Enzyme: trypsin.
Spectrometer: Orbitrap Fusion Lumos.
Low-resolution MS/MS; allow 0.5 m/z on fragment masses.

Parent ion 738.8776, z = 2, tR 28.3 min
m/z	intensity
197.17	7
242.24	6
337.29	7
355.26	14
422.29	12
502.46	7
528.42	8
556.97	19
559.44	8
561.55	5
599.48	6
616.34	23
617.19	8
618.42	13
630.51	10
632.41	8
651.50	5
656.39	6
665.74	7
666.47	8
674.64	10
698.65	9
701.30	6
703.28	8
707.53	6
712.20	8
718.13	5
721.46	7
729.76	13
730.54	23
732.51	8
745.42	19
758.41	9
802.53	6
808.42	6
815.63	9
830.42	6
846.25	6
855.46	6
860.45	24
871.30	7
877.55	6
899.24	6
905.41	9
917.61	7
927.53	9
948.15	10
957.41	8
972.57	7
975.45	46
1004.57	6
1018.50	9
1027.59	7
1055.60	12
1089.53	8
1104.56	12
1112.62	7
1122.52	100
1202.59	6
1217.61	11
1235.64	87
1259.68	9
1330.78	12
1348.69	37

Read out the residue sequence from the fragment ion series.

The precursor ion at m/z 738.8776 carries charge 2+, so its neutral mass is 1475.741 Da.

From a start of water plus a proton (19.018), the y ions read from the C-terminal end:
y? 422.29: +403.27 = residues not identified by this step
y? 559.44: +137.15 = H
y? 616.34: +56.90 = G
y? 745.42: +129.08 = E
y? 860.45: +115.03 = D
y? 975.45: +115.00 = D
y? 1122.52: +147.07 = F
y? 1235.64: +113.12 = L/I
y? 1348.69: +113.05 = L/I
Last y -> MH+ (whole peptide): 128.06 = K/Q

b ladder as read from the N-terminus, with a proton (1.007) as the base:
b2 242.24: +241.23 = possibly K/Q + L/I
b3 355.26: +113.02 = L/I
b4 502.46: +147.20 = F
b6 732.51: +230.05 = possibly D + D, or E + T, or M + V
b? 1055.60: +323.09 = possibly C(+57.02) + Y, or H + W
b? 1112.62: +57.02 = G
b? 1259.68: +147.06 = F
b? 1330.78: +71.10 = A
Final b -> MH+ less water: 127.96 = K/Q

KLIFDDEGHGFAK is the matched peptide, and its calculated mass is 1475.741 Da. The masses do not tell L from I or K from Q, so that choice is not read from the ladders.

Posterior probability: 99%
Matched peaks:
b2 242.24
b3-H2O 337.29
b3 355.26
y4 422.29
b4 502.46
b9²⁺ 528.42
b10²⁺ 556.97
y5 559.44
y6 616.34
y6+i 617.19
y11²⁺ 618.42
b11²⁺ 630.51
prec-H2O²⁺ 729.76
b6 732.51
y7 745.42
y8 860.45
y9-H2O 957.41
y9 975.45
a9 1027.59
b9 1055.60
y10-H2O 1104.56
b10 1112.62
y10 1122.52
y11-H2O 1217.61
y11 1235.64
b11 1259.68
b12 1330.78
y12 1348.69